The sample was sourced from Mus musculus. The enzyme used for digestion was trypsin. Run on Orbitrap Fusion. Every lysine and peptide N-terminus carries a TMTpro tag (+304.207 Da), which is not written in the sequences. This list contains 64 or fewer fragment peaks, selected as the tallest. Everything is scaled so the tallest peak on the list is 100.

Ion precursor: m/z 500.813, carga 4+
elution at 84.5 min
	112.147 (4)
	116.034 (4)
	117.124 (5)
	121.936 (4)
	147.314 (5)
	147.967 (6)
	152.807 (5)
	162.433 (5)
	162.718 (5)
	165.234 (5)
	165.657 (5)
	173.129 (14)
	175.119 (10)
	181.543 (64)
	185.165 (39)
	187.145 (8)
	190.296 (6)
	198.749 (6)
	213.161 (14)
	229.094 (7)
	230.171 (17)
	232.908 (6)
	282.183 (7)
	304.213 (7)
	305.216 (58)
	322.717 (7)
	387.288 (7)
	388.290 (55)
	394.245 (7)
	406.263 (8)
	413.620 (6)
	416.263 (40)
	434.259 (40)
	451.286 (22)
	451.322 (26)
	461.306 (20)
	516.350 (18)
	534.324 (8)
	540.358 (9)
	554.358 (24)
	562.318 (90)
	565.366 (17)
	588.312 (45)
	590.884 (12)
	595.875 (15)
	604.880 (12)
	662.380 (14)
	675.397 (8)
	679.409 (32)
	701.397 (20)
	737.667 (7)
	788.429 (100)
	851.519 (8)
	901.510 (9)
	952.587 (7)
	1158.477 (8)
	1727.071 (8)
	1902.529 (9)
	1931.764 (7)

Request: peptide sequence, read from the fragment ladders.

Precursor record: m/z 500.813 | charge 4+ | neutral mass 1999.223 Da.

y series from the C-terminal end, starting value H2O + H+ (19.018):
y1 451.322: +432.304 = K(+304.21)
y2 565.366: +114.044 = N
y3 679.409: +114.043 = N
Delta (MH+ - last y): 1320.82 = a gap of unknown composition

b ions in order from the N-terminus, measured from a proton (1.007):
b1 434.259: +433.252 = E with the terminal +304.21
b2 562.318: +128.059 = Q
b3 675.397: +113.079 = L/I

Across the two ladders, b 675.397 to the complement of y 679.409: 646.43 = a gap of unknown composition

These singly charged ions give only part of the sequence: EQL<gap 646.43>NNK. Read L as L or I.

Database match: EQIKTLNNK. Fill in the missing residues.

- K[TMTpro]TL: calculated 646.434, observed 646.43
Whole peptide: calculated 1999.225 Da, measured 1999.223.

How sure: confident
Fragment assignments: 305.216 whole tag; 406.263 a(1); 434.259 b(1); 451.322 y(1); 534.324 a(2); 554.358 b(4)^2+; 562.318 b(2); 565.366 y(2); 595.875 b(5)-H2O^2+; 604.880 b(5)^2+; 662.380 y(3)-NH3; 675.397 b(3); 679.409 y(3)